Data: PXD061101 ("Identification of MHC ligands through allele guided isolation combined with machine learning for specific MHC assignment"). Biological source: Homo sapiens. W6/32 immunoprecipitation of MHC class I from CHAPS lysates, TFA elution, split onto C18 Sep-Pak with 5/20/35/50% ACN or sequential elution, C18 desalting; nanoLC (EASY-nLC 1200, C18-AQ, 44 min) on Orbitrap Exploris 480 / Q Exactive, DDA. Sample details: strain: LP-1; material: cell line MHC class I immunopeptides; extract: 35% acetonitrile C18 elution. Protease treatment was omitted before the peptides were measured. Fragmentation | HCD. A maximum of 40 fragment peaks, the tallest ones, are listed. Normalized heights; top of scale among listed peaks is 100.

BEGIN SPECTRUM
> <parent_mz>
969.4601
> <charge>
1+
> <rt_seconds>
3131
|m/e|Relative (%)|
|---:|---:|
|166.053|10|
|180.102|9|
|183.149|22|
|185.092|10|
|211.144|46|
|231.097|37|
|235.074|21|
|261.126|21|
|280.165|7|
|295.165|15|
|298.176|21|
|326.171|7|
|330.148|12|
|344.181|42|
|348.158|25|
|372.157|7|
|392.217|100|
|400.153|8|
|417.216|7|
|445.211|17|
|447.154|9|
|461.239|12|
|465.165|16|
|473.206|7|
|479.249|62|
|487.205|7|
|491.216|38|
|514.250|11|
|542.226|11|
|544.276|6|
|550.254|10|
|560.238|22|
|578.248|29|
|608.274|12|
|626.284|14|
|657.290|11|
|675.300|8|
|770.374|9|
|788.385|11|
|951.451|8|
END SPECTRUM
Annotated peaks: y2 = 295.165 | y3 = 392.217 | y4 = 479.249 | y5 = 626.284 | b2 = 231.097 | b3 = 344.181 | b4 = 491.216 | b5 = 578.248 | b6 = 675.300 | b7 = 788.385 | y4-H2O = 461.239 | y5-H2O = 608.274 | b4-H2O = 473.206 | b5-CH4SO = 514.250 | b5-H2O = 560.238 | b6-H2O = 657.290 | b7-H2O = 770.374 | a5 = 550.254 | p-H2O = 951.451 | int PL-CO = 183.149 | int SP = 185.092 | int PL = 211.144 | int M[Oxidation]S = 235.074 | int IM[Oxidation] = 261.126 | int SPL-H2O = 280.165 | int SPL = 298.176 | int IM[Oxidation]S-H2O = 330.148 | int IM[Oxidation]S = 348.158 | int IM[Oxidation]SP = 445.211
First choice: TEIM[Oxidation]SPLY (prob. 99%)
Mods: oxidation on M4 | Formula: C43H68N8O15S | Source protein: pre-rRNA 2'-O-ribose RNA methyltransferase FTSJ3 (FTSJ3, Q8IY81) | Residues: 580-587 | Species: Homo sapiens | Measured neutral mass: 968.453 Da | Stretches of unproven order: T1-E2